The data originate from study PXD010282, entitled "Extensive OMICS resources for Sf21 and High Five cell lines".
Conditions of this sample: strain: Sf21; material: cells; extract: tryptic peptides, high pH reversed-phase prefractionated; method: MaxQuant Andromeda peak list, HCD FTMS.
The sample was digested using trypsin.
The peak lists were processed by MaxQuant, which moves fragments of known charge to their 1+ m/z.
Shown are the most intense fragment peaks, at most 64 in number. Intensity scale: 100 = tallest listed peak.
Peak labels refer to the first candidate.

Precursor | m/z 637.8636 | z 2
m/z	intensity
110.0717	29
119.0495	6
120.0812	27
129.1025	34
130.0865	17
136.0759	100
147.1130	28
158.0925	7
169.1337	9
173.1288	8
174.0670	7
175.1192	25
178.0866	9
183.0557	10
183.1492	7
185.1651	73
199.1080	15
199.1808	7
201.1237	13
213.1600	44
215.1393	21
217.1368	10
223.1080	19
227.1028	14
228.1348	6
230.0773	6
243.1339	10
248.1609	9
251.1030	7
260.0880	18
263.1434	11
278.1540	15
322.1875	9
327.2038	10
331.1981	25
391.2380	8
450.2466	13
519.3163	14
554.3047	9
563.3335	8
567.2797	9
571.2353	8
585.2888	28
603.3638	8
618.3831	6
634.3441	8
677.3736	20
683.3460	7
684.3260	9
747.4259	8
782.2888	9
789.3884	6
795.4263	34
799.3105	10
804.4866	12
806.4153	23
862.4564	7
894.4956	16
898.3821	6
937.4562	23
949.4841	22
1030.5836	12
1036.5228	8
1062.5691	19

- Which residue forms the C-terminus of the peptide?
  K, lysine.

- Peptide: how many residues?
  12 residues.

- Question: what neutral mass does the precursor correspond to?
  1273.713 Da, i.e. (m/z − 1.00728) × 2.

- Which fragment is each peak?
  {"147.1130": "y1+", "248.1609": "y2+", "519.3163": "y5+", "634.3441": "y6+", "747.4259": "y7+", "862.4564": "y8+", "949.4841": "y9+", "1062.5691": "y10+", "213.1600": "b2+", "129.1025": "y1-H2O+", "130.0865": "y1-NH3+", "795.4263": "b8-H2O+", "185.1651": "a2+"}

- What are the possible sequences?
  IVISDIDGTITK
Reliability: very high
Could also be: none in contention